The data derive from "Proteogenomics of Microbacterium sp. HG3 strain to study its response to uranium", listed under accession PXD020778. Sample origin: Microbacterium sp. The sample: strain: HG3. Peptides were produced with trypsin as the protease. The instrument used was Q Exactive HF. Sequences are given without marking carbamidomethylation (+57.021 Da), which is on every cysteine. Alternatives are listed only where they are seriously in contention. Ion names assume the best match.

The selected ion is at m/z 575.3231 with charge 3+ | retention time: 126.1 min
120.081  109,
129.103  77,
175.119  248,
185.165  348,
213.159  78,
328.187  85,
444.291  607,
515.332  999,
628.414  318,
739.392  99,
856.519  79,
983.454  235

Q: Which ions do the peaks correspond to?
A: y1 at 175.119; a2 at 185.165; b2 at 213.159; b3 at 328.187; y4 at 444.291; y5 at 515.332; y6 at 628.414; b8 at 739.392; y8 at 856.519; b10 at 983.454

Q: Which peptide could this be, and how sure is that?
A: LVDPTGGVEDLIAGVLR (secure, 99%)

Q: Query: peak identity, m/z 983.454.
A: You are looking at b10 at m/z 983.454, which corresponds to the first 10 residues (LVDPTGGVED), charge 1+.